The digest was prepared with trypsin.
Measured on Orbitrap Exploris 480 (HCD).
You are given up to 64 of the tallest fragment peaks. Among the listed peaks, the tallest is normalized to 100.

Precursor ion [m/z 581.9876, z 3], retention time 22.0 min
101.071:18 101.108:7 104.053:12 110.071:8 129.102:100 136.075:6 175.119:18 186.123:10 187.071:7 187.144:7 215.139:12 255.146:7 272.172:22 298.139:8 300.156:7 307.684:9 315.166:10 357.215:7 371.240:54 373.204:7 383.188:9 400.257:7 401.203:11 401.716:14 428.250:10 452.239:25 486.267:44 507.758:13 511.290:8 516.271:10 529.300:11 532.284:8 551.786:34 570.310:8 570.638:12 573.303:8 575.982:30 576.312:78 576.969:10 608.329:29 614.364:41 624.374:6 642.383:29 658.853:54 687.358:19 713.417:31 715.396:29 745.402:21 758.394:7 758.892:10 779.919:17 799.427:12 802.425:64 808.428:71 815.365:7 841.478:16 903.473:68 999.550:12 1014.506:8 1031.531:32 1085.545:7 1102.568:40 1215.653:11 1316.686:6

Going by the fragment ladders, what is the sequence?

The precursor has m/z 581.9876 and charge 3+, which gives a neutral mass of 1742.941 Da.

y-ion series, C-terminus onward, starting at 19.018 (water plus a proton):
y1 175.119: +156.101 = R
y2 272.172: +97.053 = P
y3 371.240: +99.068 = V
y4 486.267: +115.027 = D
y5 614.364: +128.097 = K
y6 745.402: +131.038 = M
y7 802.425: +57.023 = G
y8 903.473: +101.048 = T
y9 1031.531: +128.058 = Q
y10 1102.568: +71.037 = A
y11 1215.653: +113.085 = L/I
From the final y ion to the full peptide (MH+): 528.30 = a gap, left open

b series, N-terminal residue first, counted from a proton (1.007):
b2 186.123: +185.116 = a gap that could be G + K
b3 315.166: +129.043 = E
b4 428.250: +113.084 = L/I
b5 529.300: +101.050 = T
b6 642.383: +113.083 = L/I
b7 713.417: +71.034 = A
b8 841.478: +128.061 = Q
b10 999.550: +158.072 = a gap that could be A + S, or G + T

Partial sequence: (185.116 Da)ELTLAQTGMKDVPR. Read L as L or I.

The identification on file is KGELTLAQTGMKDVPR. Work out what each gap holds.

The gap of 185.116 is KG, calculated 185.116.
Its calculated mass is 1742.935 Da, and the precursor gives 1742.941.

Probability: 99%
Peak assignments: Imm-Q (101.07), a1+ (101.11), Imm-M (104.05), y1+ (175.12), b2+ (186.12), int GE (187.07), int LT-CO (187.14), int LT (215.14), y2-NH3+ (255.15), y2+ (272.17), b3-NH3+ (298.14), int GEL (300.16), y5++ (307.68), b3+ (315.17), b7++ (357.22), y3+ (371.24), y6++ (373.20), a4+ (400.26), int GELT (401.20), y7++ (401.72), b4+ (428.25), y8++ (452.24), y4+ (486.27), y9-NH3++ (507.76), b5-H2O+ (511.29), y9++ (516.27), b5+ (529.30), y10++ (551.79), prec-H2O+++ (575.98), prec-NH3+++ (576.31), y11++ (608.33), y5+ (614.36), b6-H2O+ (624.37), b6+ (642.38), y12++ (658.85), b13++ (687.36), b7+ (713.42), y13++ (715.40), y6+ (745.40), y14++ (779.92), y15-H2O++ (799.43), y7+ (802.43), y15++ (808.43), b8+ (841.48), y8+ (903.47), b10+ (999.55), y9-NH3+ (1014.51), y9+ (1031.53), y10-NH3+ (1085.55), y10+ (1102.57), y11+ (1215.65)